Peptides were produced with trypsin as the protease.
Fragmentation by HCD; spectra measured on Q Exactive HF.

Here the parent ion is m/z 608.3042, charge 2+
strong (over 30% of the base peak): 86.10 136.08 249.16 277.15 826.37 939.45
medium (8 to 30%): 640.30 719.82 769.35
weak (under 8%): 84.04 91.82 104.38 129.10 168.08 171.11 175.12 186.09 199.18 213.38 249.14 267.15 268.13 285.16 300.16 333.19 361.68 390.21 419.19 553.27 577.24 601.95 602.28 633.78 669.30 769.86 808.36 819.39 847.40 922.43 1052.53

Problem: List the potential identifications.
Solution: YIIGESYGGTR, secure

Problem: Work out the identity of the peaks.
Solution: y1 175.12, y3 333.19, y4 390.21, y5 553.27, y6 640.30, y7 769.35, y8 826.37, y9 939.45, y10 1052.53, b2 277.15, y8-H2O 808.36, b9-H2O 922.43, a2 249.16, IG internal 171.11, IGE internal 300.16, E-H2O immonium 84.04, L/I immonium 86.10, Y immonium 136.08

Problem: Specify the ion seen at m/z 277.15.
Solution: m/z 277.15 = b2; the first 2 residues (YI), charge 1+.

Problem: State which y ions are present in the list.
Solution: y1, y3, y4, y5, y6, y7, y8, y9 and y10.

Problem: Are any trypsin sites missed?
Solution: The peptide contains none.

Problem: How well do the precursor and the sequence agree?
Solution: The error is +0.6 ppm relative to the theoretical m/z of 608.3039.